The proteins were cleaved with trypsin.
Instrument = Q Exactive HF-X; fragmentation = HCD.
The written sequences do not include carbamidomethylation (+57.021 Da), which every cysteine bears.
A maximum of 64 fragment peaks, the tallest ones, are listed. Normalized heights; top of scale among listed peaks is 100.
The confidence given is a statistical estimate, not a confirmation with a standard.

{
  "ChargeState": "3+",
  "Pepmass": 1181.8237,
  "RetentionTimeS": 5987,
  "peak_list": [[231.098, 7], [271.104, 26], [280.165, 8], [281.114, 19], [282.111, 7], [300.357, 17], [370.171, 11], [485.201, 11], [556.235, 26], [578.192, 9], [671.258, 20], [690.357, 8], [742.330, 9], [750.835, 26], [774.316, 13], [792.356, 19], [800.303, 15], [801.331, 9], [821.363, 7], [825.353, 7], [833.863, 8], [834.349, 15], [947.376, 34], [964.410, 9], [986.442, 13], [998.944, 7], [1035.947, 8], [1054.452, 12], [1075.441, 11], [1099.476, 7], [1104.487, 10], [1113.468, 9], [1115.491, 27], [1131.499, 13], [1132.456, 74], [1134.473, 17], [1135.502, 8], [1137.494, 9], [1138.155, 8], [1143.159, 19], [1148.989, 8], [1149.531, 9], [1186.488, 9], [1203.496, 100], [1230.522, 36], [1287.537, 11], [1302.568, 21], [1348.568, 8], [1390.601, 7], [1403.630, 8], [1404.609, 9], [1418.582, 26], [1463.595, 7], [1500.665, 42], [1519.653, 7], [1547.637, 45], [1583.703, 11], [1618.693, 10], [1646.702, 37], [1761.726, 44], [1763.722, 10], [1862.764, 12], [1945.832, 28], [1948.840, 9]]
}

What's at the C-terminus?
H = histidine.

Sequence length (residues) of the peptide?
Peptide length = 31 residues.

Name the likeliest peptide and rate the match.
TEDSIR(+6.02)DYEDGMEVDTT(+79.97)PTVAGQFEDADVDH (very strong)

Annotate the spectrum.
mz,ion
271.104,y2
370.171,y3
485.201,y4
556.235,y5
671.258,y6
800.303,y7
947.376,y8
1075.441,y9
1132.456,y10
1203.496,y11
1302.568,y12
1403.630,y13
1500.665,y14
750.835,y14++
231.098,b2
986.442,b8
1115.491,b9
1230.522,b10
1287.537,b11
1418.582,b12
1547.637,b13
774.316,b13++
1646.702,b14
1761.726,b15
1862.764,b16
1186.488,y11-NH3
742.330,y14-NH3++
1583.703,y15-H3PO4
792.356,y15-H3PO4++
690.357,b6-H2O
1945.832,b17-H3PO4
1618.693,a14

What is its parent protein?
Methylosome subunit pICln (CLNS1A, P54105), residues 207 to 237.

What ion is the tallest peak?
Peak at m/z 1203.496, assigned y11: the last 11 residues (AGQFEDADVDH), charge 1+.

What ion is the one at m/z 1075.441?
The m/z 1075.441 peak is y9, meaning the last 9 residues (QFEDADVDH), charge 1+.